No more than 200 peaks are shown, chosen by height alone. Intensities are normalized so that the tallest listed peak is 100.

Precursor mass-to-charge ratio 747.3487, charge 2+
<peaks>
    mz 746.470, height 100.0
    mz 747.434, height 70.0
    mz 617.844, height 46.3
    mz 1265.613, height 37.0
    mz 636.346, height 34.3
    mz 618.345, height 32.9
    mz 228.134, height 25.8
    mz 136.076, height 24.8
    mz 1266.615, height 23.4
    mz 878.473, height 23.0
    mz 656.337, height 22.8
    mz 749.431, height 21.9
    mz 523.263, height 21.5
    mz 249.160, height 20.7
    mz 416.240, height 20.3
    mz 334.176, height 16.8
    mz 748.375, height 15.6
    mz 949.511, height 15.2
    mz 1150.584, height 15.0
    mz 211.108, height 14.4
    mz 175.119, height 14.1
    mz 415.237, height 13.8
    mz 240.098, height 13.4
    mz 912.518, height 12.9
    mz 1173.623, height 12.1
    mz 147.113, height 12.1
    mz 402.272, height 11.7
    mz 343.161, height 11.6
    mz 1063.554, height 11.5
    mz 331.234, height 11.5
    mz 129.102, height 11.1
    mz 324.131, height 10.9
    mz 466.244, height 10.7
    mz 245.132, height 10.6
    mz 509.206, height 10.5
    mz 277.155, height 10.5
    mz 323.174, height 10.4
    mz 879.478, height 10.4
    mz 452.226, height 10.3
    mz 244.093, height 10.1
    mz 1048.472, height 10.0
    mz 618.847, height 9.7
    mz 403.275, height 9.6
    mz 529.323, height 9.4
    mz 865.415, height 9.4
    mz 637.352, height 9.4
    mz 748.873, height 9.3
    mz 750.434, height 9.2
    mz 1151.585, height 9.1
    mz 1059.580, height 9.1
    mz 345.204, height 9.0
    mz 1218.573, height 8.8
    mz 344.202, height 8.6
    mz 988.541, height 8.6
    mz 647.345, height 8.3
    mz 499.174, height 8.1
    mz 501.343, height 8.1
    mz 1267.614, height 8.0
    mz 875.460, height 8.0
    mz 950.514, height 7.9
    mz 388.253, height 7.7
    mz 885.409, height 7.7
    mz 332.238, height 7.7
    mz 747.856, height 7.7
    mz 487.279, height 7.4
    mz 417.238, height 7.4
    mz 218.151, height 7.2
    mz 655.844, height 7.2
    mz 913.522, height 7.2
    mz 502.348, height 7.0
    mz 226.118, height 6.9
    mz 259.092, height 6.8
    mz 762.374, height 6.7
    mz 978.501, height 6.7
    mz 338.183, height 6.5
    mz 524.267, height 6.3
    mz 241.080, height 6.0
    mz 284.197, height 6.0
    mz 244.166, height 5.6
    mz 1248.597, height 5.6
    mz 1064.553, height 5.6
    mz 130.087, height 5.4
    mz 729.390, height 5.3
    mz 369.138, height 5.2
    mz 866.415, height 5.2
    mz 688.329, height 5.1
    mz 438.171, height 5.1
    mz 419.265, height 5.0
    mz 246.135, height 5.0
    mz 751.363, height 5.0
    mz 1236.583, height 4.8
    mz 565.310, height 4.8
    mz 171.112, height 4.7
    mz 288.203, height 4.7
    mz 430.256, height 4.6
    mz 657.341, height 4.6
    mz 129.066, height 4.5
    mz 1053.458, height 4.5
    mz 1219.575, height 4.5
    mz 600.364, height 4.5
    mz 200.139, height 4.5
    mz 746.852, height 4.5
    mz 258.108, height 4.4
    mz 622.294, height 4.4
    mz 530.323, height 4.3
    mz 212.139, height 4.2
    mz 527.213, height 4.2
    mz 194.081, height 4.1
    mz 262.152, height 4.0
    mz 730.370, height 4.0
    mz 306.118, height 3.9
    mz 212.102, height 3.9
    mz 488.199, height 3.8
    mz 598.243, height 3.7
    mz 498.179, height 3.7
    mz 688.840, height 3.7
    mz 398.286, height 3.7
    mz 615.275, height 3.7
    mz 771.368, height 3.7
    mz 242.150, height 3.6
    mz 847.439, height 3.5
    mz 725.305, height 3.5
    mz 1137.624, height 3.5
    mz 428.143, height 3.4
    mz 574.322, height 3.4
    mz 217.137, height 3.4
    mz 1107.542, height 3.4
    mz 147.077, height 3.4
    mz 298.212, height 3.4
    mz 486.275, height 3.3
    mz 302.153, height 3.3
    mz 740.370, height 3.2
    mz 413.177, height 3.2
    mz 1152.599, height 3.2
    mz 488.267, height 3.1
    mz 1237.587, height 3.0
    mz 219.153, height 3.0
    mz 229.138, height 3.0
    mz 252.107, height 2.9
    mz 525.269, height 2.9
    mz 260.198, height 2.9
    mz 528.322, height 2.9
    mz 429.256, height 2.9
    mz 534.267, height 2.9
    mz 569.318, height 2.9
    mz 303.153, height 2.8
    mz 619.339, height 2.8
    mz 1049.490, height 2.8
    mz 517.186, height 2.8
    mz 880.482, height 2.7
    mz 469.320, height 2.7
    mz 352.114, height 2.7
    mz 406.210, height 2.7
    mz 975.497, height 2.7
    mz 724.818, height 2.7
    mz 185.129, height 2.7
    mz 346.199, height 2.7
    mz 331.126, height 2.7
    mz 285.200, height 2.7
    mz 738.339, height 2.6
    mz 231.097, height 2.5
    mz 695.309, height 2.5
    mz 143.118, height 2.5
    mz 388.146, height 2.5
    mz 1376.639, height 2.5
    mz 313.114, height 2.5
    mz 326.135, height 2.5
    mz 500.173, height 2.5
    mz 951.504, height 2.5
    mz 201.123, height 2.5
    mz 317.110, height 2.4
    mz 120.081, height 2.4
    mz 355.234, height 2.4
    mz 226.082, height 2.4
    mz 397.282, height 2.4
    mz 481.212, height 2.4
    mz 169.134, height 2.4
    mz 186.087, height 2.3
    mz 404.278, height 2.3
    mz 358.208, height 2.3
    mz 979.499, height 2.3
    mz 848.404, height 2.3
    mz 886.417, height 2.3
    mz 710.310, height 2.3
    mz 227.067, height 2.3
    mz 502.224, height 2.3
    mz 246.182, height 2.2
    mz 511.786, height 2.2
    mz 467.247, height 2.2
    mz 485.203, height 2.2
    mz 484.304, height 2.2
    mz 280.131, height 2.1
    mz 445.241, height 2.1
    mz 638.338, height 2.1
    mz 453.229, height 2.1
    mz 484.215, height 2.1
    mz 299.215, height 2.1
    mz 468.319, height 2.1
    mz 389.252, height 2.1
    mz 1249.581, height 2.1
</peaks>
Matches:
1. EQEELNDAVGFSR, probability 0.99
Modified residues: none; Elemental formula: C62H96N18O25; Error: +2.3 ppm; Matched intensity: 12%; Cleavages seen: 9 of 12; Protein: Poly(A)-specific ribonuclease PARN (PARN, O95453); Position in protein: 260-272; Precursor neutral mass: 1492.683 Da; Order taken from the database: E1-Q2, N6-D7, G10-F11
Labelled peaks:
mz,ion
120.081,F immonium
175.119,y1
240.098,b2-18
241.080,b2-17
258.108,b2
262.152,y2
369.138,b3-18
466.244,y4
467.247,y4 13C
498.179,b4-18
499.174,b4-17
500.173,b4-17 13C
565.310,y5
636.346,y6
637.352,y6 13C
725.305,b6-18
738.339,precursor-18^2
865.415,y8
866.415,y8 13C
978.501,y9
979.499,y9 13C
1107.542,y10
1218.573,y11-18
1219.575,y11-18 13C
1236.583,y11
1237.587,y11 13C
Likely also present: VQDSNAEILANYR (2+), giving b2 228.134, y2 338.183, b3 343.161, y3 452.226, y4 523.263, b6 615.275, y6 749.431, y7 878.473, y8 949.511, y9 1063.554, y10 1150.584, y11 1265.613

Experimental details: Taxon: Homo sapiens. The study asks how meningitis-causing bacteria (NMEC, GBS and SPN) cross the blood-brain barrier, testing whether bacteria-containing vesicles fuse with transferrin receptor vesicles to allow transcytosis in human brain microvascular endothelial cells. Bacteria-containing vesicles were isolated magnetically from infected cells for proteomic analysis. The sample: strain: HBMEC (human brain microvascular endothelial cells). The proteins were cleaved with trypsin. Measured on Q Exactive HF (HCD).